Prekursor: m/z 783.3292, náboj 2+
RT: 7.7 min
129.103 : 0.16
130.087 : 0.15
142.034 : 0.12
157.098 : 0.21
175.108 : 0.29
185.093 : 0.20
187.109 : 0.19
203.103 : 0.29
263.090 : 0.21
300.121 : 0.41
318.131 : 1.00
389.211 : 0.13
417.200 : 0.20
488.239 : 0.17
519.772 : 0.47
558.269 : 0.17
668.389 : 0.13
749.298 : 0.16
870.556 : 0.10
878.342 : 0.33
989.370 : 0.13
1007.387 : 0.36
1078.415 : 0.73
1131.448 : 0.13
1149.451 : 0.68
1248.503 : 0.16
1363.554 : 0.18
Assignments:
* 175.108 = a2
* 185.093 = b2-H2O
* 203.103 = b2
* 263.090 = y2
* 300.121 = b3-H2O
* 318.131 = b3
* 417.200 = b4
* 488.239 = b5
* 749.298 = y7
* 878.342 = y8
* 989.370 = y9-H2O
* 1007.387 = y9
* 1078.415 = y10
* 1131.448 = y11-H2O
* 1149.451 = y11
* 1363.554 = y13
Putative peptide: TTDVAAEEKN[Deamidated]GADDE
Reliability: fairly confident, 95%
Other possibilities: none in contention
Modifications: deamidation on N10
Molecular formula: C61H96N16O32
Calculated monoisotopic mass: 1564.6377 Da
Mass error: +4.0 ppm
Matched intensity: 73%
Cleavages seen: 8 of 14
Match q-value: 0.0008
Residues whose order the peaks leave open: K9-D13, D14-E15

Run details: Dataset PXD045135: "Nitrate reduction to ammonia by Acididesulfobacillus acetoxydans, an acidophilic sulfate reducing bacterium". The sample originates from Acididesulfobacillus acetoxydans. Digestion enzyme: trypsin. Instrument used: Orbitrap Exploris 480. Fragmentation used: HCD.